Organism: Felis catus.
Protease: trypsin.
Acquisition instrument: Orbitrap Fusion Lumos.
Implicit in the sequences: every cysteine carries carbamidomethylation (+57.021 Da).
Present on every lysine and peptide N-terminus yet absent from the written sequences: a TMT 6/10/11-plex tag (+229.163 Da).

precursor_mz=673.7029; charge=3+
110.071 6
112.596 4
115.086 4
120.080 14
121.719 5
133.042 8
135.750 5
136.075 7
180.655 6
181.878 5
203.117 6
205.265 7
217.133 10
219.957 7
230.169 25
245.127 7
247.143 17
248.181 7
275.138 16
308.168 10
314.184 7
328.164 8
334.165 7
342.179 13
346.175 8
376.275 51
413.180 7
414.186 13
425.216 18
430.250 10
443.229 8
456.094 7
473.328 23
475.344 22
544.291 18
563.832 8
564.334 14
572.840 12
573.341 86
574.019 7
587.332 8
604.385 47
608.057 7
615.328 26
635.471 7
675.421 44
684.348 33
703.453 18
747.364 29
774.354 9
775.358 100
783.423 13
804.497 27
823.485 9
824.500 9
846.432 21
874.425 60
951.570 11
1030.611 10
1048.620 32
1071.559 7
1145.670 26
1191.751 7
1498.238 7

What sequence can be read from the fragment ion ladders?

A precursor at m/z 673.7029 with charge 3+ means a neutral mass of 2018.087 Da.

y ladder, starting at 19.018 for water plus a proton, read from the C-terminus:
y1 376.275: +357.257 = K(+229.16)
y2 475.344: +99.069 = V
y3 604.385: +129.041 = E
y4 703.453: +99.068 = V
y5 804.497: +101.044 = T
y6 951.570: +147.073 = F
y7 1048.620: +97.050 = P
y8 1145.670: +97.050 = P
Last y ion to whole peptide (MH+): 873.42 = a gap, left open

b ions: N-terminus first, starting mass one proton (1.007):
b2 430.250: +429.243 = maybe A + E, after taking off the terminal +229.16; order not shown
b3 544.291: +114.041 = N
b4 615.328: +71.037 = A
b5 775.358: +160.030 = C(+57.02)
b6 874.425: +99.067 = V

Result: [429.243]NACVPPFTVEVK, incomplete where a mass is shown.

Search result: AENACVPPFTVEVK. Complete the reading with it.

[TMT6plex]-AE weighs 429.243, for the gap of 429.243.
Its calculated mass is 2018.091 Da, and the precursor gives 2018.087.

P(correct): 0.99
Ion assignments:
- 120.080: immonium F
- 133.042: immonium C(cam)
- 217.133: internal PF-CO
- 230.169: cleaved tag
- 245.127: internal PF
- 328.164: internal PFT-H2O
- 342.179: internal PPF
- 346.175: internal PFT
- 376.275: y1+
- 430.250: b2+
- 443.229: internal PPFT
- 475.344: y2+
- 544.291: b3+
- 564.334: y8-H2O++
- 573.341: y8++
- 587.332: a4+
- 604.385: y3+
- 615.328: b4+
- 703.453: y4+
- 747.364: a5+
- 775.358: b5+
- 804.497: y5+
- 846.432: a6+
- 874.425: b6+
- 951.570: y6+
- 1030.611: y7-H2O+
- 1048.620: y7+
- 1145.670: y8+